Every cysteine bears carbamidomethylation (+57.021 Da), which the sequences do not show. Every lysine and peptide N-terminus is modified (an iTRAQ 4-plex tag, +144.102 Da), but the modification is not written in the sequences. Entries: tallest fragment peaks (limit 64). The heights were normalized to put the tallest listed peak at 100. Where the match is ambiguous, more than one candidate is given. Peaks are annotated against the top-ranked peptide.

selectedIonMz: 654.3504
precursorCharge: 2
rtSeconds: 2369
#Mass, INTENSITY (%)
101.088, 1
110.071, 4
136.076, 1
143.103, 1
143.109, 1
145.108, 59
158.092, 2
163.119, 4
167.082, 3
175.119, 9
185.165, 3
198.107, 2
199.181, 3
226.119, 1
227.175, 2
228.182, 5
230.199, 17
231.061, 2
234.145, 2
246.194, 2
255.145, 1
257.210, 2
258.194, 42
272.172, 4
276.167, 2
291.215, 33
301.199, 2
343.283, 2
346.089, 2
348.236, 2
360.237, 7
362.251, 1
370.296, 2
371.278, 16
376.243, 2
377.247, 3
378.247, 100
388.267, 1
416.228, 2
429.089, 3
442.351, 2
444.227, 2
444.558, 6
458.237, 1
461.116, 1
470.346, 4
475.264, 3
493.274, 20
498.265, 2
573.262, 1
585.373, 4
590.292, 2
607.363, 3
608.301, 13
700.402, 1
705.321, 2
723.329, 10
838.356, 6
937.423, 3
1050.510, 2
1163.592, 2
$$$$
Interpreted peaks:
y1 +K	291.215
y2 +S	378.247
y3 +D	493.274
y4 +D	608.301
y5 +D	723.329
y6 +D	838.356
y7 +V	937.423
y8 +I	1050.510
b1 +I	258.194
b2 +I	371.278
b3 +V	470.346
b4 +D	585.373
b5 +D	700.402
y2-H2O	360.237
y3-H2O	475.264
y4-H2O	590.292
y5-H2O	705.321
a1	230.199
a2	343.283
a3	442.351
int(DD)	231.061
int(DDD)	346.089
int(DDDD)	461.116
intact tag	145.108
Candidate sequences:
* IIVDDDDSK (99%)
Intensity explained: 80%
Organism: Homo sapiens
Measured neutral mass: 1306.686 Da
Residues whose order the peaks leave open: none

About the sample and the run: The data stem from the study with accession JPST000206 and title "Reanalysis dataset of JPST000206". The biological source of the sample is Homo sapiens. Quantitative phosphoproteomics comparing a metastatic clone of the colorectal cancer cell line HCT116 with its non-metastatic parent clone. Sample conditions: strain: HCT116; material: cells; extract: IMAC phosphopeptide enrichment; itraq mix: metastatic clone (116, 117) and non-metastatic parent clone (114, 115). Enzyme used for proteolysis: trypsin. The instrument in this experiment was LTQ Orbitrap Velos.